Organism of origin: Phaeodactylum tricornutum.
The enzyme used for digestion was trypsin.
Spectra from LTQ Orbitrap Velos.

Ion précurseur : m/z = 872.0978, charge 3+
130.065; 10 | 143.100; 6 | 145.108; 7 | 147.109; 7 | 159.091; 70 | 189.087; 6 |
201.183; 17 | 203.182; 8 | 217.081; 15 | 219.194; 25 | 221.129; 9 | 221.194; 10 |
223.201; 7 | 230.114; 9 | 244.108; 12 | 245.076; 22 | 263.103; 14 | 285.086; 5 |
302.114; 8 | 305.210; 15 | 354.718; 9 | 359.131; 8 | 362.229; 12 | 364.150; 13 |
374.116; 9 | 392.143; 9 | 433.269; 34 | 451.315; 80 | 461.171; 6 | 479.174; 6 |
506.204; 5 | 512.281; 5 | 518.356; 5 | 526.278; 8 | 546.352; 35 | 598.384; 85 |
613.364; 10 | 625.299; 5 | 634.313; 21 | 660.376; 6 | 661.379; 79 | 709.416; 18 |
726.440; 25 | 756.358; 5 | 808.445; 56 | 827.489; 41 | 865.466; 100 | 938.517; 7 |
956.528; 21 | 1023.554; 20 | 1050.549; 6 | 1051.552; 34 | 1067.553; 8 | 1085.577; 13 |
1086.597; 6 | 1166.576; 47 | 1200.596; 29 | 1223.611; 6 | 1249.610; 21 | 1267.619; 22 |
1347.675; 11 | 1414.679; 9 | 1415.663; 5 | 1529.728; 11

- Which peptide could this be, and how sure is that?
  (+304.21)-GAIDFGWDTFDEETQFK(+304.21)
Match confidence: very high, 99%

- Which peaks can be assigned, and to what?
  159.091 imm(W), 189.087 internal-DT-CO, 217.081 internal-DT, 230.114 internal-TQ, 244.108 internal-GW, 245.076 internal-DE, 263.103 internal-DF, 302.114 internal-WD, 305.210 whole tag, 359.131 internal-GWD, 362.229 b(1), 364.150 internal-DTF, 374.116 internal-DEE, 392.143 internal-FDE, 433.269 b(2), 451.315 y(1), 479.174 internal-DTFD, 506.204 internal-DFGW, 518.356 a(3), 546.352 b(3), 598.384 y(2), 661.379 b(4), 709.416 y(3)-NH3, 726.440 y(3), 808.445 b(5), 827.489 y(4), 865.466 b(6), 938.517 y(5)-H2O, 956.528 y(5), 1023.554 a(7), 1051.552 b(7), 1067.553 y(6)-H2O, 1085.577 y(6), 1166.576 b(8), 1200.596 y(7), 1249.610 b(9)-H2O, 1267.619 b(9), 1347.675 y(8), 1414.679 b(10), 1529.728 b(11)

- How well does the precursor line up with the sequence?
  m/z calculated: 872.1022. Resulting error: -5.1 ppm.

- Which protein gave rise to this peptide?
  Fucoxanthin-chlorophyll a-c binding protein C, chloroplastic (FCPC, Q08586), residues 149 to 165; it is shared, with other genes numbering 5.

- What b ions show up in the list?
  b1, b2, b3, b4, b5, b6, b7, b8, b9, b10 and b11.

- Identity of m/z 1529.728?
  The signal at m/z 1529.728 is annotated b(11): the first 11 residues (GAIDFGWDTFD), charge 1+.